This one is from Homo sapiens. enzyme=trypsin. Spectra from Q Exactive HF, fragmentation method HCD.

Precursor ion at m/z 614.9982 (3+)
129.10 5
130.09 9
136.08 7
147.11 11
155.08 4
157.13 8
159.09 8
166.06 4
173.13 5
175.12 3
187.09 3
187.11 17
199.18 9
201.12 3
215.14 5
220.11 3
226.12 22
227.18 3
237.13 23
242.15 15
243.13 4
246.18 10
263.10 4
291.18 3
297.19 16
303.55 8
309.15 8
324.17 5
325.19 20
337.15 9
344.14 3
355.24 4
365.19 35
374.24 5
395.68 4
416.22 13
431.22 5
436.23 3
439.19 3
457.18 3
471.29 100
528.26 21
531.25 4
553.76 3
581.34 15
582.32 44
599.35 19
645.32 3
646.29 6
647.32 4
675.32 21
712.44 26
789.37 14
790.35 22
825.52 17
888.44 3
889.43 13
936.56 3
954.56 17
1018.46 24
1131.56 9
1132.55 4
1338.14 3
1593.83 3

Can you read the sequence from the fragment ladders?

Precursor: m/z 614.9982; charge: 3+; neutral mass: 1841.973 Da.

The y ions, taken from the C-terminus, build up from water plus a proton (19.018):
y1 147.11: +128.09 = K
y2 246.18: +99.07 = V
y? 374.24: +128.06 = a gap that could be Q, or A + G
y? 471.29: +97.05 = P
y? 599.35: +128.06 = Q
y? 712.44: +113.09 = L/I
y? 825.52: +113.08 = L/I
y? 954.56: +129.04 = E
Gap from the last y ion to MH+: 888.42 = a gap, left open

Series: b; read from: N-terminus; start: a proton (1.007):
b2 237.13: +236.12 = a gap that could be H + V
b3 365.19: +128.06 = Q
b4 528.26: +163.07 = Y
b5 675.32: +147.06 = F
b6 790.35: +115.03 = possibly D
b7 889.43: +99.08 = V
b8 1018.46: +129.03 = E
b9 1131.56: +113.10 = L/I

Sequence with mass gaps: [236.12 Da]QYF[115.03 Da]VELLQP[128.06 Da]VK. Leu and Ile weigh the same, so both are written L.

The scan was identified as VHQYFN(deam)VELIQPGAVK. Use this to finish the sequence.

The gap of 236.12 is VH, calculated 236.127.
The gap of 115.03 is N(deam), calculated 115.027.
The gap of 128.06 is GA, calculated 128.059.
The whole peptide comes to 1841.968 Da, against 1841.973 measured.

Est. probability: 0.98
Explained peaks: 129.10 y1-18, 130.09 y1-17, 136.08 imm. Y, 147.11 y1, 155.08 internal PG, 199.18 internal LI-28, 215.14 internal EL-28, 226.12 internal QP, 227.18 internal LI, 237.13 b2, 242.15 internal IQ, 243.13 internal EL, 246.18 y2, 263.10 internal FN(deam), 325.19 internal PGAV, 344.14 internal N(deam)VE, 355.24 internal LIQ, 365.19 b3, 374.24 y4, 395.68 b6^2, 439.19 internal QYF, 471.29 y5, 528.26 b4, 582.32 y6-17, 599.35 y6, 675.32 b5, 712.44 y7, 790.35 b6, 825.52 y8, 889.43 b7, 936.56 y9-18, 954.56 y9, 1018.46 b8, 1131.56 b9